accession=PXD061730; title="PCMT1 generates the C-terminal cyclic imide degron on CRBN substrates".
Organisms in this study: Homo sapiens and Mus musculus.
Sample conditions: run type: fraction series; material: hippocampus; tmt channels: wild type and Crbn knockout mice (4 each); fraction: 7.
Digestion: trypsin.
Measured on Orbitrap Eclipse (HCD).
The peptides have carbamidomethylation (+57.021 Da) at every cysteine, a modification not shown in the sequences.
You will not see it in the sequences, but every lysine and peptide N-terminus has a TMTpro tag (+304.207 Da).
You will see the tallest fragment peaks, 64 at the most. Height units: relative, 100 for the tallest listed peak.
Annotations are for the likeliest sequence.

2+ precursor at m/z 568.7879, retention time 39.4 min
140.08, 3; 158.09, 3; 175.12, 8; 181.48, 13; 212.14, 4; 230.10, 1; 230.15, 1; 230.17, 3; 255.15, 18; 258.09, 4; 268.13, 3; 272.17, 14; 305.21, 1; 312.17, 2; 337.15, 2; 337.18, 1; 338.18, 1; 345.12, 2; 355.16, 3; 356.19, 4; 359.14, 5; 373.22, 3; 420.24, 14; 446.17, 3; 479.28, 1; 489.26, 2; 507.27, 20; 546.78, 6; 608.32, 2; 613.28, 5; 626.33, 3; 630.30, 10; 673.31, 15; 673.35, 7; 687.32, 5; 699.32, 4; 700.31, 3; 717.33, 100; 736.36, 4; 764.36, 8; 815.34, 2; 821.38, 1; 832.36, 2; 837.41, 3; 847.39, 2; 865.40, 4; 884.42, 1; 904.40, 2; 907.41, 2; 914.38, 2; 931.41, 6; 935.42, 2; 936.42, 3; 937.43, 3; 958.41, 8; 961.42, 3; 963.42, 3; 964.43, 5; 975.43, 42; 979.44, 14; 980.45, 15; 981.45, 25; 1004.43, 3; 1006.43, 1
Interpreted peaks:
175.12: y1
272.17: y2
373.22: y3
630.30: y5
717.33: y6
420.24: b1
507.27: b2
764.36: b4
865.40: b5
158.09: y1-NH3
255.15: y2-NH3
356.19: y3-NH3
613.28: y5-NH3
699.32: y6-H2O
700.31: y6-NH3
489.26: b2-H2O
847.39: b5-H2O
479.28: a2
736.36: a4
837.41: a5
230.10: int. PC-CO
258.09: int. PC
345.12: int. SPC
359.14: int. PCT
446.17: int. SPCT
305.21: intact tag
Sequence: DSPCTPR (very high, 99%)
Modified residues: only the fixed ones | Mass error: -0.4 ppm | Explained intensity: 53% | Bonds covered: 5 of 6 | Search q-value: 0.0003 | Precursor neutral mass: 1135.561 Da | Residues the ladder does not order: P3-C4